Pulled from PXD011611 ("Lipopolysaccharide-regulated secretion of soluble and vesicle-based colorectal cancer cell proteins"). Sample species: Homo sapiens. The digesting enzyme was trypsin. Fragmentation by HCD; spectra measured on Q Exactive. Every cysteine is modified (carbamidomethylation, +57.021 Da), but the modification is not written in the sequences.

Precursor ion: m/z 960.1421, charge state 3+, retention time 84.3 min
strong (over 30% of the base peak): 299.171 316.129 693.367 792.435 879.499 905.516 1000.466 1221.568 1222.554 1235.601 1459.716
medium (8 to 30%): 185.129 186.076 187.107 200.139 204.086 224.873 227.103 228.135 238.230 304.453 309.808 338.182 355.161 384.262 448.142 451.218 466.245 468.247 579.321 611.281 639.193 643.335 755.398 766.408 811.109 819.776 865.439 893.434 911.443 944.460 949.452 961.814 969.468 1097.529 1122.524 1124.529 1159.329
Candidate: ALNIPEQLPQWDM[Oxidation]CNFLVNLQYR
Estimated probability: 0.90
PTMs: oxidation on M13 | Molecular formula: C129H196N34O37S2 | Error: +3.6 ppm | Matched intensity: 40% | Backbone bonds with an ion: 10 of 22 | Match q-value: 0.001 | From protein: Lysosomal protective protein (CTSA, P10619) | Protein positions: 349-371 | Order taken from the database: A1-L2, I4-Q7, P9-F16, Y22-R23
Peak annotations:
y2 338.18
y3 466.25
y4 579.32
y5 693.37
y6 792.44
y7 905.52
y15^2 1000.47
b2 185.13
b3 299.17
b7 766.41
b8 879.50
internal PEQ 355.16
internal IPEQ 468.25